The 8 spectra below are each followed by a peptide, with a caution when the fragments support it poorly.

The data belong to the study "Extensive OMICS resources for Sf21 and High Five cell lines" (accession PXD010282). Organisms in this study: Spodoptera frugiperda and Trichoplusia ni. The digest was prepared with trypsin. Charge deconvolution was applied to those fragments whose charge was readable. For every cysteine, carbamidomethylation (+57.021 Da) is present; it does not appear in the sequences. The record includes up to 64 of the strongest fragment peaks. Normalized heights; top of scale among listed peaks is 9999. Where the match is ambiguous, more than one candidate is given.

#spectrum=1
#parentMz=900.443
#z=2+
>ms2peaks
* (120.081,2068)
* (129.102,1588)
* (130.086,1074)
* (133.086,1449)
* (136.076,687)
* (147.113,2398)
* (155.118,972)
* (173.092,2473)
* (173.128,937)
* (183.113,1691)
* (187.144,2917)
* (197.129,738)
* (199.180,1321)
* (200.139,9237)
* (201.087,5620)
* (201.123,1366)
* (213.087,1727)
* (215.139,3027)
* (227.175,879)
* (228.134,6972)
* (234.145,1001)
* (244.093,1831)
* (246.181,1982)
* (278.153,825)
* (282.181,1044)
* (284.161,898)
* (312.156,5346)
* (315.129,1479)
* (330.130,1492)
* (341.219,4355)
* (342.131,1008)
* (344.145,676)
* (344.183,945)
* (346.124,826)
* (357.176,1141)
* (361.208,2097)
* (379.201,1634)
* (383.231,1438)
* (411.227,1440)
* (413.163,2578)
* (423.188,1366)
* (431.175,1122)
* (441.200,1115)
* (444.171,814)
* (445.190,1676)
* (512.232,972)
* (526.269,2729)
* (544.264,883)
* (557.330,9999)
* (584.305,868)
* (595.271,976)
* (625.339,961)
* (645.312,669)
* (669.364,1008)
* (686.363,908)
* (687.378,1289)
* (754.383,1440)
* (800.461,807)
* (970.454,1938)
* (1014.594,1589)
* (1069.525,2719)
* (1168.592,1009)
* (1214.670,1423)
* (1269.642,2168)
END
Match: AEETVTVVTDEVFTMK with an M+1 precursor
How sure: 99%
Runners-up: none in contention
Matched intensity: 32%
Assigned peaks: b2 at 201.087 | y4 at 526.269 | y9 at 1069.525 | b4-H2O at 413.163 | a2 at 173.092 | y1 at 147.113 | y11 at 1269.642 | imm F at 120.081 | y8 at 970.454 | VTDE internal at 445.190 | y3 at 379.201 | y1-H2O at 129.102 | b3 at 330.130 | y6 at 754.383 | b4 at 431.175 | y1-NH3 at 130.086 | y10 at 1168.592 | b5-H2O at 512.232 | y5 at 625.339 | TDE internal at 346.124 | y2 at 278.153 | DEV internal at 344.145

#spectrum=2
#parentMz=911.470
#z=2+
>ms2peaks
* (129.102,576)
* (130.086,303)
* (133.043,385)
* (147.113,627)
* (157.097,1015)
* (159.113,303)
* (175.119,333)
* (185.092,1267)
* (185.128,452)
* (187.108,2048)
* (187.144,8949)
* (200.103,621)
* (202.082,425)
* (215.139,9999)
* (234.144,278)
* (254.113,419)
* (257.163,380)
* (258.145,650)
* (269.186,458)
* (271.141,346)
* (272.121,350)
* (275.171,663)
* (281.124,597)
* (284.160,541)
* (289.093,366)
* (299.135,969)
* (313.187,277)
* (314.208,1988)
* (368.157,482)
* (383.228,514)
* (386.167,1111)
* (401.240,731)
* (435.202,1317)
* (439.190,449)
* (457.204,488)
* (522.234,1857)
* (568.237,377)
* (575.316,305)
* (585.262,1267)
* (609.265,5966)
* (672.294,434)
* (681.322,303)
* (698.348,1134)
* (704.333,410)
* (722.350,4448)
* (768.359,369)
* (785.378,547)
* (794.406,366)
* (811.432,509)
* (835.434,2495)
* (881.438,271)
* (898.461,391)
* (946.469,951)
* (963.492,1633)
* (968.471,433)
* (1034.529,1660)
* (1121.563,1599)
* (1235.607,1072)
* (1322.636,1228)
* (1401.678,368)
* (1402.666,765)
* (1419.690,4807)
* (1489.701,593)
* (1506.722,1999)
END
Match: TLVSPSNSAQIISSCQK with an M+2 precursor
How sure: 99%
Runners-up: none in contention
Matched intensity: 88%
Assigned peaks: b2 at 215.139 | a2 at 187.144 | y5 at 609.265 | y13 at 1419.690 | y6 at 722.350 | y7 at 835.434 | VS internal at 187.108 | y14 at 1506.722 | b3 at 314.208 | y4 at 522.234 | y9 at 1034.529 | y8 at 963.492 | y10 at 1121.563 | y3 at 435.202 | SP internal at 185.092 | PSNSAQ internal at 585.262 | y12 at 1322.636 | SPSN internal at 386.167 | y11 at 1235.607 | SP-CO internal at 157.097 | PSN internal at 299.135 | y8-NH3 at 946.469 | y13-NH3 at 1402.666 | b4 at 401.240 | y2 at 275.171 | y2-NH3 at 258.145 | y1 at 147.113 | AQ internal at 200.103 | PSN-H2O internal at 281.124 | y14-NH3 at 1489.701 | y1-H2O at 129.102 | VSP internal at 284.160 | b4-H2O at 383.228 | PSNSA internal at 457.204 | b10-NH3 at 968.471 | SN internal at 202.082 | y6-H2O at 704.333 | imm C(cam) at 133.043 | y13-H2O at 1401.678 | VS-CO internal at 159.113 | y1-NH3 at 130.086 | AQI internal at 313.187

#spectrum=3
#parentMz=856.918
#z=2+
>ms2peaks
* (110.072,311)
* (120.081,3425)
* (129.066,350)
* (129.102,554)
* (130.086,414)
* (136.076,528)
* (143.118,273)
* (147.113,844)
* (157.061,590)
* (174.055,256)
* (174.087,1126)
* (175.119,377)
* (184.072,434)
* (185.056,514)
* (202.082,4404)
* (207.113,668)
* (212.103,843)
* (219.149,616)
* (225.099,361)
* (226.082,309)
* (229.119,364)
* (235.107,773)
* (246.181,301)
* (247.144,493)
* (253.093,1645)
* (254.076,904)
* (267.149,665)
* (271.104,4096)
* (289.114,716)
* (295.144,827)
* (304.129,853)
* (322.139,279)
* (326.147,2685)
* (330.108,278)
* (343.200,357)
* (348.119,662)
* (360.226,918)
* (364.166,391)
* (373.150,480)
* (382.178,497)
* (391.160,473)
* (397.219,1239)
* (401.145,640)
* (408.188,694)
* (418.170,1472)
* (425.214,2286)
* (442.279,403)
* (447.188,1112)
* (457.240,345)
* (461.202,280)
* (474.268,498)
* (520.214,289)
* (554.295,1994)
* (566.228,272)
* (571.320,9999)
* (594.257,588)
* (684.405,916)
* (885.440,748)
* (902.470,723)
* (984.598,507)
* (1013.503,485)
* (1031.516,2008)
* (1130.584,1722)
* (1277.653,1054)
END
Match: NSSFFVEW[+31.9898]IPNNVK
How sure: 90%
Runners-up: none in contention
Matched intensity: 84%
Assigned peaks: y5 at 571.320 | b2 at 202.082 | b3-H2O at 271.104 | imm F at 120.081 | PNN internal at 326.147 | PNNV internal at 425.214 | y8 at 1031.516 | y5-NH3 at 554.295 | y9 at 1130.584 | b4-H2O at 418.170 | a2 at 174.087 | VEW[+31.9898] internal at 447.188 | y10 at 1277.653 | y3 at 360.226 | y6 at 684.405 | SSF-H2O internal at 304.129 | y1 at 147.113 | PN internal at 212.103 | FF internal at 295.144 | SF internal at 235.107 | y7-NH3 at 885.440 | y7 at 902.470 | b3 at 289.114 | SF-CO internal at 207.113 | FF-CO internal at 267.149 | EW[+31.9898] internal at 348.119 | FV-CO internal at 219.149 | FVEW[+31.9898] internal at 594.257 | y1-H2O at 129.102 | b2-NH3 at 185.056 | y4 at 474.268 | SFF internal at 382.178 | FV internal at 247.144 | y8-H2O at 1013.503 | b2-H2O at 184.072 | y1-NH3 at 130.086 | SFF-H2O internal at 364.166 | VE internal at 229.119 | y3-NH3 at 343.200 | y4-NH3 at 457.240 | y2 at 246.181 | EW[+31.9898]I internal at 461.202 | SSF internal at 322.139 | EW[+31.9898]-H2O internal at 330.108 | b5-NH3 at 566.228

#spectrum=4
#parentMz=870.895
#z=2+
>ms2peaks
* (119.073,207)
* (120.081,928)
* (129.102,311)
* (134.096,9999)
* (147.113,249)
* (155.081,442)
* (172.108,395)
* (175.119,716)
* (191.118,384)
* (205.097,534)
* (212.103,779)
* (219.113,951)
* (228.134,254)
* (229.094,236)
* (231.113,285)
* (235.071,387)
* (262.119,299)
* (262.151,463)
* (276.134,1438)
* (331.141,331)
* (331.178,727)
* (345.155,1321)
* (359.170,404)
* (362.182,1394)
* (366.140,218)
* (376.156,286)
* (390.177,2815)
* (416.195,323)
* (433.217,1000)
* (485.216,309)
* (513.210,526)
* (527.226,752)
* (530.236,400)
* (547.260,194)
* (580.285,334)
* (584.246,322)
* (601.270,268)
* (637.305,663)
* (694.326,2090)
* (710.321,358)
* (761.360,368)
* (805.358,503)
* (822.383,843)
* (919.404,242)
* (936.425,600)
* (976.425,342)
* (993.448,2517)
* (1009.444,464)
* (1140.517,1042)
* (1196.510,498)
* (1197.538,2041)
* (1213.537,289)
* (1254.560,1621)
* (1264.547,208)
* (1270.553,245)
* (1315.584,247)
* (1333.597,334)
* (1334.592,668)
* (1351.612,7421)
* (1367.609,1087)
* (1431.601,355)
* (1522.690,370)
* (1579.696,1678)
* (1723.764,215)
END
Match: SDAVCTDPDAPPLPER with an M+1 precursor
How sure: 25%
Runners-up: none in contention
Assigned peaks: y12 at 1367.609 | y1 at 175.119

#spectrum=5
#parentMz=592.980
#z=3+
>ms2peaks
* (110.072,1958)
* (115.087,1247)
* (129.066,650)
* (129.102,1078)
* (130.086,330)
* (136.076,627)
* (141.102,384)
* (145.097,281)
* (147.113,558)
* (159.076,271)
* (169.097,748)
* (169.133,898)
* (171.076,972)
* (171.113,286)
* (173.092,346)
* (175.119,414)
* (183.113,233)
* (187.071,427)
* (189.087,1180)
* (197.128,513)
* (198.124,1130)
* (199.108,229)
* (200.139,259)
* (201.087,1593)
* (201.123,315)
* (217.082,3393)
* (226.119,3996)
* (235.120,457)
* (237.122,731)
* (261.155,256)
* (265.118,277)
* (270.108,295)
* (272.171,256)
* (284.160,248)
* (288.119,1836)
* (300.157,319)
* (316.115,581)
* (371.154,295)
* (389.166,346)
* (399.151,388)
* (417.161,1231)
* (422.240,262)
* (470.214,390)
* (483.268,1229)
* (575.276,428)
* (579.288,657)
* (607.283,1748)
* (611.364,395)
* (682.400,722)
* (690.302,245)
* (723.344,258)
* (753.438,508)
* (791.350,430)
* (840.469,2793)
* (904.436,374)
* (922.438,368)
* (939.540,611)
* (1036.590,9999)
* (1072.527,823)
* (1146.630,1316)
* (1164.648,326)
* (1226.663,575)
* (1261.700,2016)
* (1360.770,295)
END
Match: TDAEVPQPVSAAKPNPR
How sure: 99%
Runners-up: none in contention
Matched intensity: 69%
Assigned peaks: y10 at 1036.590 | PQ internal at 226.119 | b2 at 217.082 | y8 at 840.469 | y12 at 1261.700 | b3 at 288.119 | AE internal at 201.087 | y11-H2O at 1146.630 | b4 at 417.161 | y4 at 483.268 | a2 at 189.087 | PQ-CO internal at 198.124 | VP-CO internal at 169.133 | y6 at 682.400 | y9 at 939.540 | DAE internal at 316.115 | VP internal at 197.128 | y7 at 753.438 | DA internal at 187.071 | y1 at 175.119 | y5 at 611.364 | b4-H2O at 399.151 | AE-CO internal at 173.092 | a4 at 389.166 | y11 at 1164.648 | AEV internal at 300.157 | y13 at 1360.770 | b3-H2O at 270.108 | SA internal at 159.076 | VPQP internal at 422.240 | AK internal at 200.139 | y2 at 272.171 | PVS internal at 284.160

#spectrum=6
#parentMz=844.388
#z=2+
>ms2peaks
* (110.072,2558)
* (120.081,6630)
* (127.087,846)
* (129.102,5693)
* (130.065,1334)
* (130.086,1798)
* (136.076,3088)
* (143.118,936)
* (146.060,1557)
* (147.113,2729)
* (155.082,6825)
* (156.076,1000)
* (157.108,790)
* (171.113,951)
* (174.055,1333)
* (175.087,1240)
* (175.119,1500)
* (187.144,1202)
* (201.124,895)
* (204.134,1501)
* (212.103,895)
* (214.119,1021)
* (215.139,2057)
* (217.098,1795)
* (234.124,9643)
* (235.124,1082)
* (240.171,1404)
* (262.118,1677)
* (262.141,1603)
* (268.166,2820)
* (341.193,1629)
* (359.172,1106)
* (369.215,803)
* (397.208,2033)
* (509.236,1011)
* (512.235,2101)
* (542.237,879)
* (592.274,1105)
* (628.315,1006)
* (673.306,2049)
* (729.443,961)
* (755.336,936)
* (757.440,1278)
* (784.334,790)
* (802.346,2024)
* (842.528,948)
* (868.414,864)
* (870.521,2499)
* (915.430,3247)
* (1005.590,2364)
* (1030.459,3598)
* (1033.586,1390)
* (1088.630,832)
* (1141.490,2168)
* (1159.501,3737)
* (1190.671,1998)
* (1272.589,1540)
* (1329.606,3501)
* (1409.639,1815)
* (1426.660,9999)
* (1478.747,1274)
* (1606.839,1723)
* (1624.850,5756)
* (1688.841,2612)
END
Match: NFPGIEDLENW[+31.9898]HGK
How sure: 90%
Runners-up: none in contention
Matched intensity: 63%
Assigned peaks: y12 at 1426.660 | a2 at 234.124 | PG internal at 155.082 | imm F at 120.081 | y1-H2O at 129.102 | y9 at 1159.501 | y8 at 1030.459 | y11 at 1329.606 | y7 at 915.430 | PGI internal at 268.166 | y1 at 147.113 | imm H at 110.072 | y9-H2O at 1141.490 | PGIED internal at 512.235 | y5 at 673.306 | PGIE internal at 397.208 | y6 at 802.346 | y12-NH3 at 1409.639 | y1-NH3 at 130.086 | b2 at 262.118 | y3 at 341.193 | y10 at 1272.589 | y2 at 204.134 | b3 at 359.172 | GI internal at 171.113 | GI-CO internal at 143.118 | b7-H2O at 755.336 | y4-NH3 at 542.237 | b8-H2O at 868.414 | PG-CO internal at 127.087 | y6-H2O at 784.334

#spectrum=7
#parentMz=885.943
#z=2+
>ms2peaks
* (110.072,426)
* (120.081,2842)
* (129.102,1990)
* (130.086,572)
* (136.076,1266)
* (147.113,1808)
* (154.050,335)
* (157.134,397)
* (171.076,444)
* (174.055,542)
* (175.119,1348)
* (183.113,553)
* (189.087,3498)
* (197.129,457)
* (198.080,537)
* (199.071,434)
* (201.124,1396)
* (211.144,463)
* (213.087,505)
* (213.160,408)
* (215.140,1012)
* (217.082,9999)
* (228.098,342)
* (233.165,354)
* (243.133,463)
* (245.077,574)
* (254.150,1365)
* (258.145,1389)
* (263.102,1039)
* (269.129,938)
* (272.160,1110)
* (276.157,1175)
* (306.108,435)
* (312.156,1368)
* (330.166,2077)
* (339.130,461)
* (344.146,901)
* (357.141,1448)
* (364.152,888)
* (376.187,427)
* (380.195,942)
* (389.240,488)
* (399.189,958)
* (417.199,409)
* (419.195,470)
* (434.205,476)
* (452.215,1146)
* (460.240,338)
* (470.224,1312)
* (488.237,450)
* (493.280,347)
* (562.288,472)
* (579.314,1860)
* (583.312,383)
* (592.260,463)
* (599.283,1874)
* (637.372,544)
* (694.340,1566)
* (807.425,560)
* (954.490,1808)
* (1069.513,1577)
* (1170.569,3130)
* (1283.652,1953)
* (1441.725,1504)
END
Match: SEISALTDFLDW[+3.9949]LEK
How sure: 90%
Runners-up: none in contention
Matched intensity: 76%
Protein: Maternal protein exuperantia (LOC118269149, A0A9R0DWZ9)
Assigned peaks: b2 at 217.082 | a2 at 189.087 | y9 at 1170.569 | imm F at 120.081 | b3 at 330.166 | y1-H2O at 129.102 | y10 at 1283.652 | y4 at 579.314 | y1 at 147.113 | y7 at 954.490 | y8 at 1069.513 | y5 at 694.340 | y12 at 1441.725 | IS internal at 201.124 | y2-H2O at 258.145 | b3-H2O at 312.156 | ISA-H2O internal at 254.150 | b5-H2O at 470.224 | y2 at 276.157 | ISA internal at 272.160 | DF internal at 263.102 | LT internal at 215.140 | b4-H2O at 399.189 | TDF internal at 364.152 | y1-NH3 at 130.086 | y6 at 807.425 | IS-H2O internal at 183.113 | y3 at 389.240 | y4-NH3 at 562.288 | LDW[+3.9949] internal at 419.195 | EI internal at 243.133 | LT-H2O internal at 197.129 | b5 at 488.237 | DW[+3.9949] internal at 306.108 | b2-H2O at 199.071 | DFL internal at 376.187 | b4 at 417.199 | b6-H2O at 583.312 | a5 at 460.240

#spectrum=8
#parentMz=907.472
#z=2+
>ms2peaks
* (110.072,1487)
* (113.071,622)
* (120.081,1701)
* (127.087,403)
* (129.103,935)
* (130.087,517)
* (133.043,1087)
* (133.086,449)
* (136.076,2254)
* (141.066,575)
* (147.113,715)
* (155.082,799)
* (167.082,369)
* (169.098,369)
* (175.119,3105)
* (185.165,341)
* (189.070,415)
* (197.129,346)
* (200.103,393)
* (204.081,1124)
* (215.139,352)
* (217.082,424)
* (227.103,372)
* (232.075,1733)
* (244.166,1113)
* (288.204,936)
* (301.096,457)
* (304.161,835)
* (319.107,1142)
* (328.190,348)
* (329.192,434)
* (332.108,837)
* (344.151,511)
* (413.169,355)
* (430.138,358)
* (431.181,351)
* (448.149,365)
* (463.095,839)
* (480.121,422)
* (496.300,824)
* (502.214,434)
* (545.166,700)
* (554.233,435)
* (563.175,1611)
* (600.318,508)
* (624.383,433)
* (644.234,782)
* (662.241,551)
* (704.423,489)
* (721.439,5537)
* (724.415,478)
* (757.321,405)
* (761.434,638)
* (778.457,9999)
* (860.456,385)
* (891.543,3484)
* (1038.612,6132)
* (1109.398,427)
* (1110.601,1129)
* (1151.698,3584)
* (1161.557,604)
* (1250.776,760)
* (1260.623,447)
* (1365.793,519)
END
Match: CASEDVIFIGPPPAAIR with an M+1 precursor
How sure: 99%
Runners-up: none in contention
Matched intensity: 70%
Assigned peaks: y8 at 778.457 | y10 at 1038.612 | y7 at 721.439 | y11 at 1151.698 | y9 at 891.543 | y1 at 175.119 | b2 at 232.075 | imm F at 120.081 | b5 at 563.175 | b3 at 319.107 | a2 at 204.081 | a1 at 133.043 | y2 at 288.204 | SED internal at 332.108 | GP internal at 155.082 | b6-H2O at 644.234 | b5-H2O at 545.166 | y8-NH3 at 761.434 | b6 at 662.241 | y13 at 1365.793 | b3-H2O at 301.096 | y6 at 624.383 | SE internal at 217.082 | b7-H2O at 757.321 | GP-CO internal at 127.087 | PA internal at 169.098 | b4 at 448.149 | b4-H2O at 430.138 | SEDV internal at 431.181 | DVI internal at 328.190